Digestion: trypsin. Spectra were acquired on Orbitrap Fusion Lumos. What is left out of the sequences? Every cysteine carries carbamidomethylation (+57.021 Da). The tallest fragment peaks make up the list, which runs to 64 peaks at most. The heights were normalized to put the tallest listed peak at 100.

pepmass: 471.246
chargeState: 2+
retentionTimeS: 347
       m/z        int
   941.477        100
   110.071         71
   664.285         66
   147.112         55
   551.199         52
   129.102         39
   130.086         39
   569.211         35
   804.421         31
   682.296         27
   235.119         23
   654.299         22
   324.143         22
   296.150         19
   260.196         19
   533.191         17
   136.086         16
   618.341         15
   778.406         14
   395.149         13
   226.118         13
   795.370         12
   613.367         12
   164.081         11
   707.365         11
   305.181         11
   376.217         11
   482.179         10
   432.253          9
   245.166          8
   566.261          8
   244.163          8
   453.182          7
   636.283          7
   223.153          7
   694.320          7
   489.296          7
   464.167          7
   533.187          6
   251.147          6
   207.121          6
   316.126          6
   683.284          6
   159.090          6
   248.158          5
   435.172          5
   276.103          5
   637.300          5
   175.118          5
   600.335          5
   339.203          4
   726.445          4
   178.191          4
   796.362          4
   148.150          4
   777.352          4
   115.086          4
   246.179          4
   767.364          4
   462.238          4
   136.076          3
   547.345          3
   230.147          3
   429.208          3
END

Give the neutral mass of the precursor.
M = (m/z − 1.00728) × 2 = 940.477 Da.

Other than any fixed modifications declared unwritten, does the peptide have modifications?
No.

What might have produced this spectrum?
HWELAGTK
Confidence in the match: high, 99%

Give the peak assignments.
147.112 [y1], 248.158 [y2], 305.181 [y3], 376.217 [y4], 489.296 [y5], 618.341 [y6], 804.421 [y7], 324.143 [b2], 453.182 [b3], 566.261 [b4], 637.300 [b5], 694.320 [b6], 795.370 [b7], 129.102 [y1-18], 130.086 [y1-17], 230.147 [y2-18], 600.335 [y6-18], 435.172 [b3-18], 777.352 [b7-18], 296.150 [a2], 462.238 [prec-18^2], 941.477 [prec], 429.208 [internal WEL], 110.071 [imm(H)], 159.090 [imm(W)]

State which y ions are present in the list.
y1, y2, y3, y4, y5, y6 and y7.